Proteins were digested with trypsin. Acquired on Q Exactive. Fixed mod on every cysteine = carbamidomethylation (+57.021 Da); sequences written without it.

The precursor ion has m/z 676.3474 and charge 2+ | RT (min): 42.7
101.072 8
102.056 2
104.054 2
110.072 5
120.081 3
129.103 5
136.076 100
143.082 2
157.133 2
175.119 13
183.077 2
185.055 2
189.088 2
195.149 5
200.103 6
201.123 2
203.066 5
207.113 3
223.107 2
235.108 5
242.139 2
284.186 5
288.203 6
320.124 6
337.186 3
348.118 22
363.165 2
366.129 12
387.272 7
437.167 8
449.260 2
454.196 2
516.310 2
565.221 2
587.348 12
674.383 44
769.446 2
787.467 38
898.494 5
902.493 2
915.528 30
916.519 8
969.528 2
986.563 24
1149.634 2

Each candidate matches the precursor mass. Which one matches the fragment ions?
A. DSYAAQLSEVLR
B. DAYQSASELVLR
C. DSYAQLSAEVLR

C, namely DSYAQLSAEVLR.

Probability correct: 99%
Interpreted peaks:
Imm-Q 101.072
Imm-E 102.056
Imm-Y 136.076
y1 175.119
b2-18 185.055
internal-AQ 200.103
internal-LS 201.123
b2 203.066
internal-YA-28 207.113
internal-YA 235.108
y2 288.203
b3-18 348.118
internal-YAQ 363.165
b3 366.129
y3 387.272
b4 437.167
y8-18^2 449.260
y4 516.310
b5 565.221
y5 587.348
y6 674.383
y7 787.467
y8-17 898.494
y8 915.528
y9-17 969.528
y9 986.563
y10 1149.634